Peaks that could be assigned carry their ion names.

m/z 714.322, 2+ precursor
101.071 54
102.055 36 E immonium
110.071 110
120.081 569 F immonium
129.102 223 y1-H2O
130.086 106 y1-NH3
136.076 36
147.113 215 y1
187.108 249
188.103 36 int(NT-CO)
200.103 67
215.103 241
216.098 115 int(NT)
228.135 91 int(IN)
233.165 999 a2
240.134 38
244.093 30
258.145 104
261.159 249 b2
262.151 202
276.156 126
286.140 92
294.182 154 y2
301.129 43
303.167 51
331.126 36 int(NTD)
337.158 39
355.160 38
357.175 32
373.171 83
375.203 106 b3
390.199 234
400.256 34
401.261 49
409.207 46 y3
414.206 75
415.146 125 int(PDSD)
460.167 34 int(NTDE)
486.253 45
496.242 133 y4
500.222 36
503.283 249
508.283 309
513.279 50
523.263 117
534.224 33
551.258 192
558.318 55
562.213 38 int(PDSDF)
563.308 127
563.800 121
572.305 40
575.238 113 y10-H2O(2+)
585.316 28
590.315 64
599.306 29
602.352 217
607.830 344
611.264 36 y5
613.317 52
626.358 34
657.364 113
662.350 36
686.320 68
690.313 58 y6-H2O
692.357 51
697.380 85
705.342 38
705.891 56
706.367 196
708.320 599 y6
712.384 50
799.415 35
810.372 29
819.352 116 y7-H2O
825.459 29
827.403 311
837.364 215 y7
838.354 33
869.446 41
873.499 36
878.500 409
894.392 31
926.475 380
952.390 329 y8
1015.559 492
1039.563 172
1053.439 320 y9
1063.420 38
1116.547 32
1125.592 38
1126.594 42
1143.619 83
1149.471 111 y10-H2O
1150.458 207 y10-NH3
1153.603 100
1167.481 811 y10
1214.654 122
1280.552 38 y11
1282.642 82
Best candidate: FINTDEPDSDFK
Reliability: 99%
Next best: none
Calculated mass: 1426.6252 Da; Matched intensity: 46%; Bond coverage: 11 of 11; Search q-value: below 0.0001; Organism: Cellulophaga lytica; Observed mass: 1426.629 Da; Order not fixed by the main ion series: none
Probable second peptide in the scan: DVAQHYIVLNEK, 2+, precursor 714.88. Ions: b2 215.10 | y2 276.16 | b3 286.14 | y3 390.20 | y4 503.28 | b5 551.26 | y5 602.35 | b7 827.40 | y7 878.50 | b8 926.48 | y8 1015.56 | b9 1039.56 | y9 1143.62 | b10 1153.60 | y10 1214.65 | b11 1282.64

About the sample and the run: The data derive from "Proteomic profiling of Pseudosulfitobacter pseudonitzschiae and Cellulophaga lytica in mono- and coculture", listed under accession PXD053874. Species in the dataset: Cellulophaga lytica and Pseudosulfitobacter pseudonitzschiae. Experimental condition: material: cells from agar colonies; medium: RMAR agar (1.2% agar). The peptides come from proteins digested with trypsin. For these measurements the instrument was Orbitrap Exploris 480 and fragmentation was done by HCD.